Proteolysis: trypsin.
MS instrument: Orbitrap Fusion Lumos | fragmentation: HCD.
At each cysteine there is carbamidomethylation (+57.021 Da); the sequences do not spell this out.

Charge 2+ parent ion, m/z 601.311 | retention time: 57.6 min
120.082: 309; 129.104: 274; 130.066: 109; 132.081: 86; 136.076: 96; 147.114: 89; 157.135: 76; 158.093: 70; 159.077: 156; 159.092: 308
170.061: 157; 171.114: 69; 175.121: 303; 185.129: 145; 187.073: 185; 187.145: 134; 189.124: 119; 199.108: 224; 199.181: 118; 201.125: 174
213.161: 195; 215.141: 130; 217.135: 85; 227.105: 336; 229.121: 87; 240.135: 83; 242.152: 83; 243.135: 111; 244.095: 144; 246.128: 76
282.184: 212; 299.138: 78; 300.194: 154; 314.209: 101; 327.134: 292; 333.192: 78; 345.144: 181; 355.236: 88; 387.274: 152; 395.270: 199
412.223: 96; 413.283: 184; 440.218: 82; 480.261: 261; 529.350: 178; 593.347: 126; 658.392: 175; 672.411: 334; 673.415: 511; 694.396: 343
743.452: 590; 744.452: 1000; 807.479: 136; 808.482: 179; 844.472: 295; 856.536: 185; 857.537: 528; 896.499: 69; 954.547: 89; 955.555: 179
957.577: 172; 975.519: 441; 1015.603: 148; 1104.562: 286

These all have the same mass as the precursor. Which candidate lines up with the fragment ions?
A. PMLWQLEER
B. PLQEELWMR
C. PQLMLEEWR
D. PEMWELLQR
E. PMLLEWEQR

Answer D: PEMWELLQR. Matched fragment ions of the b and y series: 2 for A, 2 for B, 2 for C, 7 for D and 2 for E.

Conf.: 99%
Peak annotations: 975.519 = y7; 227.105 = b2; 159.092 = Imm-W; 175.121 = y1; 844.472 = y6; 1104.562 = y8; 199.108 = a2; 529.350 = y4; 658.392 = y5; 355.236 = internal LLQ; 158.093 = y1-NH3